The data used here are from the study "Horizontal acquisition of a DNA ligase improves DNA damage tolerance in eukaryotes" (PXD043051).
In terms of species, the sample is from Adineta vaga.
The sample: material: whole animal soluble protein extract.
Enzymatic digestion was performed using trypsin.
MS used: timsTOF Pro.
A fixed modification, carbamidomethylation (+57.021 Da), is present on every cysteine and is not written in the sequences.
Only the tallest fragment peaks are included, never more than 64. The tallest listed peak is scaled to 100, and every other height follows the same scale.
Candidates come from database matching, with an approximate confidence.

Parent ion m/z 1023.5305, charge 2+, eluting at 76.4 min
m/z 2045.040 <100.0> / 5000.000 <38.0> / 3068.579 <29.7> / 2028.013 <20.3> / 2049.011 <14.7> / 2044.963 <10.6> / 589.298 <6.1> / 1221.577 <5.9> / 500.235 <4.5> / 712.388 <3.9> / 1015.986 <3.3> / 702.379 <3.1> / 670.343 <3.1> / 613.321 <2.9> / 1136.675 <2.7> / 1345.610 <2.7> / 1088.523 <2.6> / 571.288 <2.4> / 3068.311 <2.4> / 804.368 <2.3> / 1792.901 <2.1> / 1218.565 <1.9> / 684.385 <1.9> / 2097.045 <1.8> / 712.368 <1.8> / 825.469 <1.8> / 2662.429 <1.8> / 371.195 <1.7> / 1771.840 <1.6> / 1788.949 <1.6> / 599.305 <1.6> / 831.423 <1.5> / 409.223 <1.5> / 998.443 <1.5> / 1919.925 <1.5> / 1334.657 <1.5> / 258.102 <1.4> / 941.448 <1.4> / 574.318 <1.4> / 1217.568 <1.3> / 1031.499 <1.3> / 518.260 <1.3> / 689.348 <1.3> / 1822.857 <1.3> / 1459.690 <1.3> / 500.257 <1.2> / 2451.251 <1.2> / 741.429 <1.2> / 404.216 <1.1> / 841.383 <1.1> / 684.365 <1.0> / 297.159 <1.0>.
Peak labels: 670.343 [y6], 1221.577 [y11], 1334.657 [y12 +L], 1788.949 [y16], 371.195 [b3 +QEL], 500.235 [b4 +E], 613.321 [b5 +I], 712.388 [b6 +V], 825.469 [b7 +L]
Best match: QELEIVLGDEHISFTTSK
How sure: very likely
PTMs: none
Theoretical neutral mass: 2045.0317 Da
Error: +7.2 ppm
Intensity explained: 9%
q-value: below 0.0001
Precursor neutral mass: 2045.046 Da